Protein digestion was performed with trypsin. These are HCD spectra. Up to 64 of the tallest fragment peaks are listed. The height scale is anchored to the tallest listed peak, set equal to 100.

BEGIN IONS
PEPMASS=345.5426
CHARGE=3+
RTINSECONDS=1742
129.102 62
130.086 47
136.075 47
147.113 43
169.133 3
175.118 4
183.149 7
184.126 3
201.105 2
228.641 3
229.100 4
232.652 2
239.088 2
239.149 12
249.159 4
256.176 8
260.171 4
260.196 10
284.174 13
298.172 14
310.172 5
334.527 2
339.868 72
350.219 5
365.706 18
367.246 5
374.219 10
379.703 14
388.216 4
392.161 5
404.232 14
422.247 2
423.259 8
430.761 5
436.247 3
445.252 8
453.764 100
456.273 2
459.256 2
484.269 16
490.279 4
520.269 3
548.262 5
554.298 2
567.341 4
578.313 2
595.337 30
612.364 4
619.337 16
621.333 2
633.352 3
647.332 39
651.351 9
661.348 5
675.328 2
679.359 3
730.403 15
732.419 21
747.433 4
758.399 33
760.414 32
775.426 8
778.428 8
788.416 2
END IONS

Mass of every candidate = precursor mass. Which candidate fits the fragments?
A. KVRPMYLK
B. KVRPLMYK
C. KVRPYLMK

A

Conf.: 0.99
Assignments: 129.102 [y1-H2O], 130.086 [y1-NH3], 136.075 [immonium Y], 147.113 [y1], 184.126 [b3-NH3^2], 201.105 [PM-CO internal], 229.100 [PM internal], 232.652 [b4-NH3^2], 256.176 [VR internal], 260.196 [y2], 298.172 [b5-NH3^2], 339.868 [precursor-NH3^3], 367.246 [b3-NH3], 379.703 [b6-NH3^2], 388.216 [b6^2], 392.161 [PMY internal], 404.232 [y6^2], 423.259 [y3], 436.247 [b7-NH3^2], 445.252 [y7-NH3^2], 453.764 [y7^2], 484.269 [VRPM internal], 548.262 [RPMY internal], 554.298 [y4], 595.337 [b5-NH3], 612.364 [b5], 651.351 [y5], 747.433 [a6], 758.399 [b6-NH3], 775.426 [b6]